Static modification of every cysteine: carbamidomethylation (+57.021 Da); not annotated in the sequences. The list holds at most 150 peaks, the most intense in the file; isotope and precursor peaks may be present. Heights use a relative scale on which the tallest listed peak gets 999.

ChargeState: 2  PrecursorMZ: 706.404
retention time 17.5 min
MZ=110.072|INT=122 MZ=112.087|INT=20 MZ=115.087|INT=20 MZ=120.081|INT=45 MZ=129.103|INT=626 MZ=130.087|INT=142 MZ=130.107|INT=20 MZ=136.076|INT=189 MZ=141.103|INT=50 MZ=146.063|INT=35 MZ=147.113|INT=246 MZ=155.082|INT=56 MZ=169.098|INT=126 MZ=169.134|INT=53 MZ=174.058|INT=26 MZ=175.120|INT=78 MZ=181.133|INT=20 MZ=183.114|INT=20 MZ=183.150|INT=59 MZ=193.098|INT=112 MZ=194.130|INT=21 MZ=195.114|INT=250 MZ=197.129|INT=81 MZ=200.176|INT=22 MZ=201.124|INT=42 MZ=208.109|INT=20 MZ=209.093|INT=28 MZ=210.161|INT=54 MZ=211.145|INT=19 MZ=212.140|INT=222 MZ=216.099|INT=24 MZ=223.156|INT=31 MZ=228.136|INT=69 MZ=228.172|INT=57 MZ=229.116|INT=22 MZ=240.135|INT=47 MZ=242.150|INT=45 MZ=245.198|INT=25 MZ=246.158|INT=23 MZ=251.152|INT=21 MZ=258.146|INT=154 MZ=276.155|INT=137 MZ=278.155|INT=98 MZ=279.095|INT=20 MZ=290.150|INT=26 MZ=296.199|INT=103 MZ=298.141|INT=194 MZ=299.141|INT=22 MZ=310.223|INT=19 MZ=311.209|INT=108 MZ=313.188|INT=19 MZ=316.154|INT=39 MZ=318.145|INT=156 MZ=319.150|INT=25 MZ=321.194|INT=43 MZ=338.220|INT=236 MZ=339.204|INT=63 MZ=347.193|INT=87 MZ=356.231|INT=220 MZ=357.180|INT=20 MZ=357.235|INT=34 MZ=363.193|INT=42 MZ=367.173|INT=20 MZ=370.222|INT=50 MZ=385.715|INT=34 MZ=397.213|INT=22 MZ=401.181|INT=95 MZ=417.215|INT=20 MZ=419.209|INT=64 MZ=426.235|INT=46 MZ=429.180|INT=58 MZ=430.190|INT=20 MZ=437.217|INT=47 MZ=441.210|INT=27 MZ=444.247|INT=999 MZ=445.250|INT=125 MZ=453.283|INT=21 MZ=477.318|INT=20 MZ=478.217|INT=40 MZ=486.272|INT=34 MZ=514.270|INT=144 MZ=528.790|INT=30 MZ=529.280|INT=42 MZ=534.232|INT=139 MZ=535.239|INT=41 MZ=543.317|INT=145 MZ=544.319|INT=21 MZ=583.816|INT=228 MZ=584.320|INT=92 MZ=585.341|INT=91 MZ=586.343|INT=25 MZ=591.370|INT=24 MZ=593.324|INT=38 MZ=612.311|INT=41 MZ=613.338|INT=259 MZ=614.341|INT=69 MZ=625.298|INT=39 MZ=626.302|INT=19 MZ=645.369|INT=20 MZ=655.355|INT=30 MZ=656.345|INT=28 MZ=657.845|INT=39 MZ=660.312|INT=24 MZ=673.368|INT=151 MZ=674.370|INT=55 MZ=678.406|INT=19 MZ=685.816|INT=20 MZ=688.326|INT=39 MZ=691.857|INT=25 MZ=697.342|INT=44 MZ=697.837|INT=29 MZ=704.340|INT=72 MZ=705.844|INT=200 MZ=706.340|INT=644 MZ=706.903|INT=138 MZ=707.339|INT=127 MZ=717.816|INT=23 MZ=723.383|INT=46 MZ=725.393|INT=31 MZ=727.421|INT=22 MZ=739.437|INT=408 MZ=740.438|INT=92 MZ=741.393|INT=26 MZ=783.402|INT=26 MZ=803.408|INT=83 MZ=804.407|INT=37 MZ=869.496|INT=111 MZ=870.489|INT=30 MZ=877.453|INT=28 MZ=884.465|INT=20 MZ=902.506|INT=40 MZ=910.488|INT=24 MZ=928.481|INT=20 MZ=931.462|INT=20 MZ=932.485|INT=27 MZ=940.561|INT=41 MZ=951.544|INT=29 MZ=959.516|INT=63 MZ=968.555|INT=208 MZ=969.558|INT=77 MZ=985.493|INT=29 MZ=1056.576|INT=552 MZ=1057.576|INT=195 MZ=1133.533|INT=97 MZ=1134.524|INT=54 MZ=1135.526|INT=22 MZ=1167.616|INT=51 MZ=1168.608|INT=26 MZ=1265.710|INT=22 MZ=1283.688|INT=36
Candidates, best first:
- KVQPGYPVVPAEK - 0.99
Chemical formula: C66H106N16O18; Share of listed intensity explained: 62%; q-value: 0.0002; Species: Homo sapiens; Measured neutral mass: 1410.793 Da; Order not fixed by the main ion series: none
Labelled peaks: y1-H2O+ 129.103 | y1-NH3+ 130.087 | y1-H2O+ M+1 130.107 | imm. Y 136.076 | int(PA-CO) 141.103 | y1+ 147.113 | int(PG) 155.082 | int(PA) 169.098 | int(PV-CO) 169.134 | int(PV) 197.129 | a2+ 200.176 | b2-H2O+ 210.161 | b2-NH3+ 211.145 | int(VQ) 228.136 | b2+ 228.172 | y2-H2O+ 258.146 | y2+ 276.155 | int(PVV) 296.199 | int(PAE) 298.141 | y6-NH3++ 313.188 | int(PGY) 318.145 | int(PGY) M+1 319.150 | b3-H2O+ 338.220 | b3-NH3+ 339.204 | y3+ 347.193 | b3+ 356.231 | b3+ M+1 357.235 | y7++ 370.222 | b7++ 385.715 | int(VPAE) 397.213 | int(GYPV) 417.215 | y4-H2O+ 426.235 | y4+ 444.247 | y4+ M+1 445.250 | b4+ 453.283 | int(PGYPV) 514.270 | y10++ 528.790 | y5+ 543.317 | y5+ M+1 544.319 | y11-H2O++ 583.816 | y11-H2O++ M+1 584.320 | int(PGYPVV) 613.338 | int(PGYPVV) M+1 614.341 | a6+ 645.369 | b6-H2O+ 655.355 | b6-NH3+ 656.345 | b6+ 673.368 | b6+ M+1 674.370 | y7+ 739.437 | y7+ M+1 740.438 | b8+ 869.496 | y8+ 902.506 | a9+ 940.561 | b9-NH3+ 951.544 | y9+ 959.516 | b9+ 968.555 | b9+ M+1 969.558 | y10+ 1056.576 | y10+ M+1 1057.576 | y11-NH3+ 1167.616 | b12+ 1265.710 | y12+ 1283.688
Probably co-isolated: RFDDAVVQSDMK/2 at m/z 705.84, with y2+ 278.155 | b4+ 534.232 | b6+ 704.340 | y6+ 707.339 | b7+ 803.408 | y8+ 877.453 | b8+ 931.462 | b10+ 1133.533

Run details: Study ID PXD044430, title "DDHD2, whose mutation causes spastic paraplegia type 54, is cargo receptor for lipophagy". Source organism: Homo sapiens. Recorded for this sample: strain: 293T; material: cell lysate; genotype: FLAG-DDHD2 overexpression; treatment: oleic acid; extract: anti-FLAG immunoprecipitation. The digest was prepared with trypsin. Instrument used: Orbitrap Fusion Lumos. Fragmentation used: HCD.